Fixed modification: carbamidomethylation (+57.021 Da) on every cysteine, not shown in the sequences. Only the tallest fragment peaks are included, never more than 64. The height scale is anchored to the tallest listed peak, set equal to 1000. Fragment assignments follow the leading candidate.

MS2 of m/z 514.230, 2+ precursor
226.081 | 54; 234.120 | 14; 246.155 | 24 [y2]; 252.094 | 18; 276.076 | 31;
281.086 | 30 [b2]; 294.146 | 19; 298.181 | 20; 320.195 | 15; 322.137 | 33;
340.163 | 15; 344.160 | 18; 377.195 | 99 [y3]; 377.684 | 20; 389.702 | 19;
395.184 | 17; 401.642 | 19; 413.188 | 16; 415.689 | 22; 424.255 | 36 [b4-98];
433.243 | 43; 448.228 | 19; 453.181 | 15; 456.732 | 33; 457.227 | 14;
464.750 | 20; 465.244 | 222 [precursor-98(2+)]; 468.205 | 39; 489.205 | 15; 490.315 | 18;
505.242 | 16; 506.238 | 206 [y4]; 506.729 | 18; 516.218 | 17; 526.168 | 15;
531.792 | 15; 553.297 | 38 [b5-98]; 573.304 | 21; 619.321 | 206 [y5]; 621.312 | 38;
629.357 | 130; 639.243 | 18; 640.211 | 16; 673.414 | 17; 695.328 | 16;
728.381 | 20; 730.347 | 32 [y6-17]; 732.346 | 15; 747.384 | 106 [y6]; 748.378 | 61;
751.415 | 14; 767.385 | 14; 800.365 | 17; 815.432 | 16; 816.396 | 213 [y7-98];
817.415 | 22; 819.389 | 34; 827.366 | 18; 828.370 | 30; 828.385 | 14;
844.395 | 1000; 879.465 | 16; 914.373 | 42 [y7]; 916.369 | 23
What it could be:
1. IS(+79.97)QLEMAR (confident, 99%)
Elemental formula: C39H71N12O16PS
Theoretical neutral mass: 1026.4569 Da
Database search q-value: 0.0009
Protein match: Moesin (MSN, P26038)
Residues: 428-435
Neutral mass: 1026.445 Da
Residues whose order the peaks leave open: A7-R8

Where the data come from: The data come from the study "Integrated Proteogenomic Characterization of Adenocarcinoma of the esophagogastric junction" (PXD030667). The sample is from Homo sapiens. Proteolytic enzyme: trypsin. For these measurements the instrument was autoflex.